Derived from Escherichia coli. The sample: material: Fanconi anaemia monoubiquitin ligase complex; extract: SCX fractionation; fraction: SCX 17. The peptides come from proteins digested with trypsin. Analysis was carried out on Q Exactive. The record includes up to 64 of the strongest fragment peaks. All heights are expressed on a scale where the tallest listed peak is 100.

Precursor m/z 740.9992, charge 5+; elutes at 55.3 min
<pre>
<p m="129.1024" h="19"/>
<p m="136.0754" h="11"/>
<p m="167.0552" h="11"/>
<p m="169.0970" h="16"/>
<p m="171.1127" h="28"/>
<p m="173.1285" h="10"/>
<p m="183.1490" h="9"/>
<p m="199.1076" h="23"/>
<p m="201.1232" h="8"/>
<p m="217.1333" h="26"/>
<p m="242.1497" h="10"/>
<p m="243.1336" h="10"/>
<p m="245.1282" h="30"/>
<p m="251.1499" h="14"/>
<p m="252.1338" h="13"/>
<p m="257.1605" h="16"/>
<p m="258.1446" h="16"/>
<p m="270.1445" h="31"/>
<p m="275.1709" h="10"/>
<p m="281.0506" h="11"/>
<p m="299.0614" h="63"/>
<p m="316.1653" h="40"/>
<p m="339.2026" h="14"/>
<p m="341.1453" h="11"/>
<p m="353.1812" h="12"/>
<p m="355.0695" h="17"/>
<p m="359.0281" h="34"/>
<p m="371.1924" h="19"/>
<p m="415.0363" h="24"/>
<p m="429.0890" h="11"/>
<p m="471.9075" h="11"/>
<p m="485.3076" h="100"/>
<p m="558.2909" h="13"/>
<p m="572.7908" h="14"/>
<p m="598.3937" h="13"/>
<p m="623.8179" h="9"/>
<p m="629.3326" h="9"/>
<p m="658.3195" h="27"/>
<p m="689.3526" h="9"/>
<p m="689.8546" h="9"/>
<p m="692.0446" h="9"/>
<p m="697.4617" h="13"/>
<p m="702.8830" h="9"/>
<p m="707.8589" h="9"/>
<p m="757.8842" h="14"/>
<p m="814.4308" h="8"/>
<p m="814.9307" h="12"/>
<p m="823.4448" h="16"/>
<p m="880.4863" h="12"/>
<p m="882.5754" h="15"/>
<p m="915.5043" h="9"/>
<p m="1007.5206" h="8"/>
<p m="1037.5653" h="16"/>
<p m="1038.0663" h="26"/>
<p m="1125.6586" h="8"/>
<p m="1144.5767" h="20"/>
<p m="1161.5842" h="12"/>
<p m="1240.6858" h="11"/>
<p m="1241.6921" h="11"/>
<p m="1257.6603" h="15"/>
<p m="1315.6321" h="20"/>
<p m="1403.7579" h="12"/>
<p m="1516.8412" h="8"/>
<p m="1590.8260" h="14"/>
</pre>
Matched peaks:
129.10 → y1-H2O
136.08 → Y immonium
169.10 → PA internal
171.11 → a2
199.11 → b2
217.13 → PF-CO internal
242.15 → a3
243.13 → IE internal
245.13 → PF internal
251.15 → LH internal
252.13 → b3-H2O
257.16 → y2-H2O
258.14 → y2-NH3
270.14 → b3
275.17 → y2
316.17 → PFA internal
339.20 → QPL internal
341.15 → PDQ internal
353.18 → b4-H2O
371.19 → b4
485.31 → y4
558.29 → PFAIE internal
598.39 → y5
689.35 → b13++
689.85 → b13++ isotope
692.04 → y18+++
697.46 → y6
757.88 → b14++
814.43 → b15++
814.93 → y14-NH3++
823.44 → y14++
882.58 → y8
915.50 → y16++
1037.57 → y18++
1038.07 → y18++ isotope
1125.66 → y10
1240.69 → y11
1241.69 → y11 isotope
1403.76 → y12
1516.84 → y13
Top hit: TPATPDQAEKQPLHIPFAIELYDNEGKVIPLQK
Estimated probability: 0.99
Other possibilities: none
Calculated mass: 3699.9512 Da
Precursor error: +2.3 ppm
Bond coverage: 17 of 32
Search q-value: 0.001
Taxon: Escherichia coli
Measured neutral mass: 3699.960 Da